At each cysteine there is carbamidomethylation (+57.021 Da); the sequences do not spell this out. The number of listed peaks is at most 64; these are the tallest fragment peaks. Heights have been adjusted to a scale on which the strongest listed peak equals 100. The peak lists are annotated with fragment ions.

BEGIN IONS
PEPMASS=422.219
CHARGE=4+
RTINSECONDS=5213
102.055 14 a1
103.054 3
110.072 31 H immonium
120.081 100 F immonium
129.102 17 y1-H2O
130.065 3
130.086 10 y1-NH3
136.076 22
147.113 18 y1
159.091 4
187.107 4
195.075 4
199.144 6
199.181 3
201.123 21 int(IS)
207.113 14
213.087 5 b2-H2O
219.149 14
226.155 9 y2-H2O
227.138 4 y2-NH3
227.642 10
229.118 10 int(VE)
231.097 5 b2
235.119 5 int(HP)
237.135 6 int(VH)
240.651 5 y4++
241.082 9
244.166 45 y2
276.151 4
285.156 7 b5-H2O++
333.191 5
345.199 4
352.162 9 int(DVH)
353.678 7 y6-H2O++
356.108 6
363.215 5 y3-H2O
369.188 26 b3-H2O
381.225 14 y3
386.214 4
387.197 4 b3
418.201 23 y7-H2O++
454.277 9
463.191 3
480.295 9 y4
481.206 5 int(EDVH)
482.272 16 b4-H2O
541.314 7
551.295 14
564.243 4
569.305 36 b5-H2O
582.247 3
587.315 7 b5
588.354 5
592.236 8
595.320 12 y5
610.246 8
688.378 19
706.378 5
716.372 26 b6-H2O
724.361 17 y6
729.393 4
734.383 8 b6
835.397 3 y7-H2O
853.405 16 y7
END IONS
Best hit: ETRISFVEEDVHPK (99%)
Elemental formula: C74H116N20O25 | Intensity explained: 73% | Protein match: Protein ELYS (AHCTF1, Q8WYP5) | Position in protein: 1228-1241 | Protein's organism: Homo sapiens | Neutral mass: 1684.847 Da

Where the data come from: The sample analysed here came from Homo sapiens. Conditions of this sample: material: colorectal tissue, microdissected cells (FFPE); clinical group: adenoma. Digestion of the proteins employed trypsin. The peptide ions were fragmented by HCD.